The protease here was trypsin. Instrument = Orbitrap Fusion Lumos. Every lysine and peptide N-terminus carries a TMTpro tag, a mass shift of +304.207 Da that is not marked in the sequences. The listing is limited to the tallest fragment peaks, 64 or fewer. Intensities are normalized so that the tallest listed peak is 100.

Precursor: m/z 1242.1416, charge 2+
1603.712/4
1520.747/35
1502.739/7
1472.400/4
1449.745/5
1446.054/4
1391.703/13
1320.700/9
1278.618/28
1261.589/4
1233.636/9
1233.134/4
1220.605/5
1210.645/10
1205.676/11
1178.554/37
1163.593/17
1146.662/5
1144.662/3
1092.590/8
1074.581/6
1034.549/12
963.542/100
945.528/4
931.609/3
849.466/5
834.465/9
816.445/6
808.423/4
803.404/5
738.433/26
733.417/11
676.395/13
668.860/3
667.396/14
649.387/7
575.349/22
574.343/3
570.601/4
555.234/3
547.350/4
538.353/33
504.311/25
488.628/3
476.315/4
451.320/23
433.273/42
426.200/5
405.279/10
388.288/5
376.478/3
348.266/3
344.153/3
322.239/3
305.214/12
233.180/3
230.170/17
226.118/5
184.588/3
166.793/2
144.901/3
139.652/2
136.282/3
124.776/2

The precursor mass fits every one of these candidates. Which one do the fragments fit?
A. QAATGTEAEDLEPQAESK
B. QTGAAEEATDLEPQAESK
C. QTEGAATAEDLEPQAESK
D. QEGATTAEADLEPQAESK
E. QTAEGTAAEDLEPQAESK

Choice A, QAATGTEAEDLEPQAESK. How many b and y ions does each candidate match? 20 for A, 14 for B, 15 for C, 13 for D and 15 for E.

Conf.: 99%
Fragment annotation: 451.320 is y1, 538.353 is y2, 667.396 is y3, 738.433 is y4, 963.542 is y6, 1092.590 is y7, 1205.676 is y8, 1320.700 is y9, 1449.745 is y10, 433.273 is b1, 504.311 is b2, 575.349 is b3, 676.395 is b4, 733.417 is b5, 834.465 is b6, 1034.549 is b8, 1163.593 is b9, 1278.618 is b10, 1391.703 is b11, 1520.747 is b12, 649.387 is y3-H2O, 849.466 is y5-NH3, 945.528 is y6-H2O, 1074.581 is y7-H2O, 1261.589 is b10-NH3, 1502.739 is b12-H2O, 405.279 is a1, 476.315 is a2, 547.350 is a3, 1233.134 is parent-H2O++, 1233.636 is parent-NH3++, 226.118 is int. PQ, 426.200 is int. EPQA, 305.214 is cleaved tag